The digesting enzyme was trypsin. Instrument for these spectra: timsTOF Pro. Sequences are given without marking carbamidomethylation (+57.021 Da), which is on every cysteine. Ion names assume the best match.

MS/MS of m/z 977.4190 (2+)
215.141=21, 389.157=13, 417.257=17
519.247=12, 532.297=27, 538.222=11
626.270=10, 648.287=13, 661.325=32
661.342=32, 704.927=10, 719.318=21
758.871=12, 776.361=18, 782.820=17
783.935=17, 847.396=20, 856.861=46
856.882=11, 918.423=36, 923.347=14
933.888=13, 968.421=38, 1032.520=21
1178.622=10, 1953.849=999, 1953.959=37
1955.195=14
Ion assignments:
  1953.849 parent
  968.421 parent-H2O^2
  918.423 y8
  661.325 y5
  215.141 a2
  847.396 y7
  776.361 y6
  782.820 y13^2
  417.257 y3
  923.347 b7
  648.287 b5
  519.247 b4
Proposed peptide: IEFEECDIAAN[+0.9840]EDNRK
Assignment confidence: secure, 98%
Close rivals: nothing close
Modified residues: deamidation on N11 | Precursor mass error: -9.6 ppm | Measured neutral mass: 1952.823 Da